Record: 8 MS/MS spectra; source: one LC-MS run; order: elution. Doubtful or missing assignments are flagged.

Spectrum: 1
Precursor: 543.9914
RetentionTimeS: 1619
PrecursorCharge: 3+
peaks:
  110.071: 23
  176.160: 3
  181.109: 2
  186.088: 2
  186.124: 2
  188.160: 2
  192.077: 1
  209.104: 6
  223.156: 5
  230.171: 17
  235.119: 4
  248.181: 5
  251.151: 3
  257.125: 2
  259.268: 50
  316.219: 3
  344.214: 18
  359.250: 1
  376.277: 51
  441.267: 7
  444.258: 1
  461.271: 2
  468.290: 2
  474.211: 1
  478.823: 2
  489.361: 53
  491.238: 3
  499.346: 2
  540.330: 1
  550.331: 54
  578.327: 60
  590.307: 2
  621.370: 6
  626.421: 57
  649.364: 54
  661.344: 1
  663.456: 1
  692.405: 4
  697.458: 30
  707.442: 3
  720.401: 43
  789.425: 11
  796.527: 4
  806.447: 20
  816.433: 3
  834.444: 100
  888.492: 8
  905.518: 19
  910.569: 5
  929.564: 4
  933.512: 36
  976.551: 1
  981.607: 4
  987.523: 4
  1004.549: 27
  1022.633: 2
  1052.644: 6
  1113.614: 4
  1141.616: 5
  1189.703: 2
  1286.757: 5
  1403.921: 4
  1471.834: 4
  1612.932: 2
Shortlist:
* (+229.16)-NPHAANVAHIK(+229.16) (prob. 99%)
Cleavages seen: 10 of 10
Measured neutral mass: 1628.952 Da
Fragment ions: {"H immonium": 110.071, "internal HA-CO": 181.109, "internal AN": 186.088, "internal HA": 209.104, "internal HI-CO": 223.156, "tag ion": 230.171, "internal PH": 235.119, "internal HI": 251.151, "internal AAN": 257.125, "a1": 316.219, "b1": 344.214, "y1-NH3": 359.250, "y1": 376.277, "b2": 441.267, "y2": 489.361, "internal PHAAN": 491.238, "a3": 550.331, "b3": 578.327, "internal PHAANV": 590.307, "a4": 621.370, "y3": 626.421, "b4": 649.364, "a5": 692.405, "y4": 697.458, "b5": 720.401, "y5": 796.527, "a6": 806.447, "b6-H2O": 816.433, "b6": 834.444, "a7": 905.518, "y6": 910.569, "b7": 933.512, "a8": 976.551, "y7": 981.607, "b8-NH3": 987.523, "b8": 1004.549, "y8": 1052.644, "a9": 1113.614, "b9": 1141.616, "y9": 1189.703, "y10": 1286.757}

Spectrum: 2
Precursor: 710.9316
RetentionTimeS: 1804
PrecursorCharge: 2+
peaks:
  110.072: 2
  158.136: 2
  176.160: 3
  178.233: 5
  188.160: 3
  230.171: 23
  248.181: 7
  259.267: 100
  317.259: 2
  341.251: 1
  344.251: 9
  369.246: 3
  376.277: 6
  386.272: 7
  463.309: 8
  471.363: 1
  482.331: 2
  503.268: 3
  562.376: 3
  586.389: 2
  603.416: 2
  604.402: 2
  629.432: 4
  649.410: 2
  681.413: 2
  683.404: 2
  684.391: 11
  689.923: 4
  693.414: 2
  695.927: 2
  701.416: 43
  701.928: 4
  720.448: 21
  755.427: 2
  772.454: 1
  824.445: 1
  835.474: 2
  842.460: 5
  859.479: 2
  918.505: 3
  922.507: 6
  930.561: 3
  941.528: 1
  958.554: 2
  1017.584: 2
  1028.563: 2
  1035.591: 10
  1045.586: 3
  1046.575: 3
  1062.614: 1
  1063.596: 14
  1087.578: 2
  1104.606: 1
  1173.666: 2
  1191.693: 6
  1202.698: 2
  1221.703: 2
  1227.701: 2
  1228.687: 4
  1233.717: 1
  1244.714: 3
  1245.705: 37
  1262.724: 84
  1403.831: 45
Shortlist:
* (+229.16)-RLSDASVSK(+229.16) (prob. 99%)
Cleavages seen: 8 of 8
Measured neutral mass: 1419.849 Da
Fragment ions: {"tag ion": 230.171, "y1": 376.277, "b1": 386.272, "y2": 463.309, "a2": 471.363, "b2-NH3": 482.331, "y3": 562.376, "b3": 586.389, "y4": 649.410, "b4-H2O": 683.404, "b4-NH3": 684.391, "b4": 701.416, "parent-H2O++": 701.928, "y5": 720.448, "b5-NH3": 755.427, "b5": 772.454, "y6": 835.474, "b6-NH3": 842.460, "b6": 859.479, "y7": 922.507, "a7": 930.561, "b7-NH3": 941.528, "b7": 958.554, "y8-H2O": 1017.584, "b8-NH3": 1028.563, "y8": 1035.591, "b8": 1045.586}

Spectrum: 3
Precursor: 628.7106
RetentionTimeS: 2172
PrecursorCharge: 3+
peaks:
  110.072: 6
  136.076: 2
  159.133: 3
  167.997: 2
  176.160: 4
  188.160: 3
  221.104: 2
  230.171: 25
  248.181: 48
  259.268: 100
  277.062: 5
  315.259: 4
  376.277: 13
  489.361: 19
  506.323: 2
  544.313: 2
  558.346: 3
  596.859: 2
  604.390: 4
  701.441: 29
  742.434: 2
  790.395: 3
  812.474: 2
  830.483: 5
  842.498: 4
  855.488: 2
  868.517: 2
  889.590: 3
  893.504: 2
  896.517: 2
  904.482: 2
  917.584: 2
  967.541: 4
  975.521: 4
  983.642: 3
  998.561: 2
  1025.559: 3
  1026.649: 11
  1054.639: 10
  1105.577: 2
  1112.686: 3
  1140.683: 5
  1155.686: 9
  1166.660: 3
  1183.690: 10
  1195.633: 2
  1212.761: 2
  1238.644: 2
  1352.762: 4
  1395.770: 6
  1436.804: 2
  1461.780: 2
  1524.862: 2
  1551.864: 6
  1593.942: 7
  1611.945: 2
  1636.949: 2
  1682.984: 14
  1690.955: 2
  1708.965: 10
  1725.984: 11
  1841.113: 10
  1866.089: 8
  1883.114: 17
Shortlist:
* (+229.16)-IVPIQHHEPDLK(+229.16) (prob. 50%)
* (+229.16)-IVPIQHHEDPLK(+229.16) (prob. 25%)
Measured neutral mass: 1883.110 Da
Fragment ions (best match): {"H immonium": 110.072, "tag ion": 230.171, "a1": 315.259, "y1": 376.277, "y2": 489.361, "y3": 604.390, "y4": 701.441, "y5-H2O": 812.474, "y5": 830.483, "a6": 889.590, "b6": 917.584, "y6": 967.541, "a7": 1026.649, "b7": 1054.639, "a8": 1155.686, "b8-NH3": 1166.660, "b8": 1183.690, "b10": 1395.770, "y11-NH3": 1524.862}

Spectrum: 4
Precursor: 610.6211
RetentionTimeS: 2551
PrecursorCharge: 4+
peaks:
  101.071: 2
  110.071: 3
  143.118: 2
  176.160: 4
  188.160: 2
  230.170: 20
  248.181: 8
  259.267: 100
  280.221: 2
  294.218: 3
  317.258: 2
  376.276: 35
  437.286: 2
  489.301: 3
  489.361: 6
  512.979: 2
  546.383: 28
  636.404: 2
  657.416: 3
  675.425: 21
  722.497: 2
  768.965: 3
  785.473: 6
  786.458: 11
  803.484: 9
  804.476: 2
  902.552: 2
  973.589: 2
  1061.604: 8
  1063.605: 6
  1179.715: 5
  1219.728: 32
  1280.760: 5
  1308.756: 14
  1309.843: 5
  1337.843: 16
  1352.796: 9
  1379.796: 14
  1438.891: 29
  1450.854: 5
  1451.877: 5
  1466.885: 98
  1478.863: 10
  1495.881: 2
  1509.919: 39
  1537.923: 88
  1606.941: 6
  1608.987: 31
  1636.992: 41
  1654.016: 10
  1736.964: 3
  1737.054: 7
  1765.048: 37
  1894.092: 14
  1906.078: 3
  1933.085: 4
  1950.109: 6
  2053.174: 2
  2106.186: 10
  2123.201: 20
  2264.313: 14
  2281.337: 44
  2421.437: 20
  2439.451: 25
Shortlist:
* (+229.16)-K(+229.16)YTK(+229.16)EEAVQEGIK(+229.16) (prob. 99%)
Cleavages seen: 9 of 12
Measured neutral mass: 2438.455 Da
Fragment ions: {"Q immonium": 101.071, "tag ion": 230.170, "b1++": 294.218, "y1": 376.276, "y2": 489.361, "y3": 546.383, "y4-H2O": 657.416, "y4": 675.425, "a2": 722.497, "y5-H2O": 785.473, "y5-NH3": 786.458, "y5": 803.484, "y6": 902.552, "y7": 973.589, "a5": 1309.843, "b5": 1337.843, "a6": 1438.891, "b6": 1466.885, "a7": 1509.919, "b7": 1537.923, "a8": 1608.987, "b8": 1636.992, "a9": 1737.054, "b9": 1765.048, "b10": 1894.092}

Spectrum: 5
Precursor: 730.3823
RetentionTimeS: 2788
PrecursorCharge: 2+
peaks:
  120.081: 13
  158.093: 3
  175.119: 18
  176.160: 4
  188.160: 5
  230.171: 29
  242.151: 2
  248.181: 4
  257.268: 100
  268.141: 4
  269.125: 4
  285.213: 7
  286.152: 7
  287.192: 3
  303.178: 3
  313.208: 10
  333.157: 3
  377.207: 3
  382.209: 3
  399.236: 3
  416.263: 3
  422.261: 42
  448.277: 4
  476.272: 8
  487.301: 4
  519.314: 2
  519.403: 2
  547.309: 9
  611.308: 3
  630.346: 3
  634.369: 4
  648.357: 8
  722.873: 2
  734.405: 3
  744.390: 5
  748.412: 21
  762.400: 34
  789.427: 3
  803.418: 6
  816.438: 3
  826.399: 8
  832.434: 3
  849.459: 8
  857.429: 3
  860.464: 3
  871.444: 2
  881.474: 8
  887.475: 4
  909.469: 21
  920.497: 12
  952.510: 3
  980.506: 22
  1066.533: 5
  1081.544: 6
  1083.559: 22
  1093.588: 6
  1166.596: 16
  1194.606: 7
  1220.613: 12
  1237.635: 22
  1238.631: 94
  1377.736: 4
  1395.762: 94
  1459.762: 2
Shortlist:
* (+229.16)-M(+15.99)YATNFALQR (prob. 99%)
Cleavages seen: 9 of 9
Measured neutral mass: 1458.750 Da
Fragment ions: {"F immonium": 120.081, "y1-NH3": 158.093, "y1": 175.119, "tag ion": 230.171, "y2-NH3": 286.152, "y2": 303.178, "b1": 377.207, "y3-NH3": 399.236, "y3": 416.263, "b2-CH4SO": 476.272, "y4": 487.301, "b3-CH4SO": 547.309, "b3": 611.308, "y5": 634.369, "b4-CH4SO": 648.357, "y6": 748.412, "b5-CH4SO": 762.400, "b5": 826.399, "y7-NH3": 832.434, "y7": 849.459, "b6-CH4SO": 909.469, "y8": 920.497, "b7-CH4SO": 980.506, "y9-NH3": 1066.533, "y9": 1083.559, "b8-CH4SO": 1093.588, "parent": 1459.762}

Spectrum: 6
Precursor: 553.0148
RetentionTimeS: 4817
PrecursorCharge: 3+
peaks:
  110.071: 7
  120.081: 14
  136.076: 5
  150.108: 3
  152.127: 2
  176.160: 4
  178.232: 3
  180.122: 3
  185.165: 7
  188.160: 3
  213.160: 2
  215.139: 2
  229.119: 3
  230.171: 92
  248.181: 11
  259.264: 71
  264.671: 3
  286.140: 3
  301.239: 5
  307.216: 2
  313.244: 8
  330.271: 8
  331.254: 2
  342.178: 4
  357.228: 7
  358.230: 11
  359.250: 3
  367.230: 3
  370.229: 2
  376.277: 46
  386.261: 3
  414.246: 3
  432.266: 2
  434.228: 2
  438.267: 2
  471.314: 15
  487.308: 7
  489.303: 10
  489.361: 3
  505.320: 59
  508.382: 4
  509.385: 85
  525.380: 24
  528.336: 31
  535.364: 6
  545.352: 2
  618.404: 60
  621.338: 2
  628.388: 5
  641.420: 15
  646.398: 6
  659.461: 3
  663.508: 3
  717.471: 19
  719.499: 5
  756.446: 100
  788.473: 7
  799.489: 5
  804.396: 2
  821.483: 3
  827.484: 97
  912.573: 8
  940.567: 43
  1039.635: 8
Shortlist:
* (+229.16)-QIGIDALVIEK(+229.16) (prob. 99%)
Cleavages seen: 10 of 10
Measured neutral mass: 1656.023 Da
Fragment ions: {"internal LV-CO": 185.165, "internal LV": 213.160, "internal ID": 229.119, "tag ion": 230.171, "internal GID": 286.140, "b1": 358.230, "y1-NH3": 359.250, "y1": 376.277, "b2": 471.314, "y2-H2O": 487.308, "y2": 505.320, "b3": 528.336, "y3": 618.404, "b4": 641.420, "y4": 717.471, "b5": 756.446, "a6": 799.489, "b6": 827.484, "a7": 912.573, "b7": 940.567, "b8": 1039.635}

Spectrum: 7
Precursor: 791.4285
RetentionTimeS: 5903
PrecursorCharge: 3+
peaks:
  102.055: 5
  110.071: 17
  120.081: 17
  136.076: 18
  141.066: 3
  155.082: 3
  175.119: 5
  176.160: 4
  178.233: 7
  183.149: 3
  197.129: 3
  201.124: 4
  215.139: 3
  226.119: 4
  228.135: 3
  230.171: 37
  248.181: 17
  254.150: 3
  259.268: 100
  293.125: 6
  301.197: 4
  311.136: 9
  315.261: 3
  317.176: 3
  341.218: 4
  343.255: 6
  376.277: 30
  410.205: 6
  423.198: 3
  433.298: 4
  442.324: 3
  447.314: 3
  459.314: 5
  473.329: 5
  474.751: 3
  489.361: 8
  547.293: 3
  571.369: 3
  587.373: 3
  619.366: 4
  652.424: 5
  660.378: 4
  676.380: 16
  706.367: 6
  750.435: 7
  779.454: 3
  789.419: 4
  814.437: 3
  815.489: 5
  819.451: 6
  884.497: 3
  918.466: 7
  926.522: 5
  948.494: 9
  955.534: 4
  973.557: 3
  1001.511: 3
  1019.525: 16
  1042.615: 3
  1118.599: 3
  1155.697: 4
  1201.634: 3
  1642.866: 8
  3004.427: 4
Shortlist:
* (+229.16)-STELEETLNSLHLPGVTFR (prob. 90%)
Cleavages seen: 7 of 18
Measured neutral mass: 2371.264 Da
Fragment ions: {"E immonium": 102.055, "H immonium": 110.071, "F immonium": 120.081, "y1": 175.119, "tag ion": 230.171, "b3": 547.293, "b4": 660.378, "y6": 676.380, "b5": 789.419, "b6": 918.466, "y8": 926.522}

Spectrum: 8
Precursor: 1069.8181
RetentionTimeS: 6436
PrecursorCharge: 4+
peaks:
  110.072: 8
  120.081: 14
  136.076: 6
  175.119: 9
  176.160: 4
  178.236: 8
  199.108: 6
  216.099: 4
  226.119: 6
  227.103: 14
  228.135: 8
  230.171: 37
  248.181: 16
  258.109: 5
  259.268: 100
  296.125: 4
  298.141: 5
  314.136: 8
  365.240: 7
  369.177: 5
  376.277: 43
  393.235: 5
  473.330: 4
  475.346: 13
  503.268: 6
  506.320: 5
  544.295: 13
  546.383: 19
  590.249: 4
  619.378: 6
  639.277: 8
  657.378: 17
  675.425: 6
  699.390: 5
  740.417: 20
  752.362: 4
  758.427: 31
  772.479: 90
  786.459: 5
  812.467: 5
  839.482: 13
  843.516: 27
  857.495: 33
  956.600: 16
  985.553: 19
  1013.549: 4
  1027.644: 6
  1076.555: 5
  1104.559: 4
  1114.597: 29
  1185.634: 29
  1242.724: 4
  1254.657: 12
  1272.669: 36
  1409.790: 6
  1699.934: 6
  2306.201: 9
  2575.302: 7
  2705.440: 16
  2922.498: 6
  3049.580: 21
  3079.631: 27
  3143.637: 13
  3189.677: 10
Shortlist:
* (+229.16)-GQELTVQEASPESFEGVNIALFSAGGSVSQALAPEAVK(+229.16) (prob. 90%)
Cleavages seen: 17 of 37
Measured neutral mass: 4275.243 Da
Fragment ions: {"F immonium": 120.081, "internal PE-CO": 199.108, "internal SQ": 216.099, "internal PE": 227.103, "internal VQ": 228.135, "tag ion": 230.171, "internal QE": 258.109, "internal SPE-H2O": 296.125, "internal APE": 298.141, "internal SPE": 314.136, "internal APEA": 369.177, "y1": 376.277, "y2": 475.346, "b3": 544.295, "y3": 546.383, "internal PESFE": 590.249, "b4": 657.378, "y4": 675.425, "b5-H2O": 740.417, "b5": 758.427, "y5": 772.479, "b6-H2O": 839.482, "y6": 843.516, "b6": 857.495, "y7": 956.600, "b7": 985.553, "y8": 1027.644, "b8": 1114.597, "b9": 1185.634, "y10": 1242.724, "b10-H2O": 1254.657, "b10": 1272.669}

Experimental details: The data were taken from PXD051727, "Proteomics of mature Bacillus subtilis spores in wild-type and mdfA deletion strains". The sample was prepared from Bacillus subtilis PY79. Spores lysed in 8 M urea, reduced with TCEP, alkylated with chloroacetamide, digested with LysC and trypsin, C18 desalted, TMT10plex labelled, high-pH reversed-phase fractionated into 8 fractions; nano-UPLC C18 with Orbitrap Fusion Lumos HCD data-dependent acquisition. Peptides were generated by digestion with trypsin.